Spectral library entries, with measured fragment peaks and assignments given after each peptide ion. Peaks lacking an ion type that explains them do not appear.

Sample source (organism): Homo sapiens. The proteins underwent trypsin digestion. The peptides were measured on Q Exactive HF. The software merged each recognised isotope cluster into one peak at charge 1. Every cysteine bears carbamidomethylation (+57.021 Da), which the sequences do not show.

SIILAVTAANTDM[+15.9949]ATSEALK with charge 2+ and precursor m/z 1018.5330
129.102 <26> <y1-H2O>
147.113 <29> <y1>
173.128 <45> <a2>
201.123 <75> <b2>
260.197 <19> <y2>
314.207 <95> <b3>
385.244 <45> <LAVT internal>
409.280 <34> <b4-H2O>
427.291 <48> <b4>
470.333 <21> <a5>
480.318 <79> <b5-H2O>
498.328 <71> <b5>
547.308 <27> <y5>
579.386 <22> <b6-H2O>
597.396 <21> <b6>
648.356 <20> <y6>
866.429 <22> <y8>
981.455 <22> <y9>
1082.505 <26> <y10>
1132.547 <25> <y11-CH4SO>
1196.546 <59> <y11>
1203.583 <45> <y12-CH4SO>
1267.583 <100> <y12>
1274.622 <24> <y13-CH4SO>
1338.619 <53> <y13>
1375.671 <44> <y14-CH4SO>
1439.667 <86> <y14>
1474.738 <19> <y15-CH4SO>
1538.736 <34> <y15>
1609.774 <24> <y16>
Probability: 99%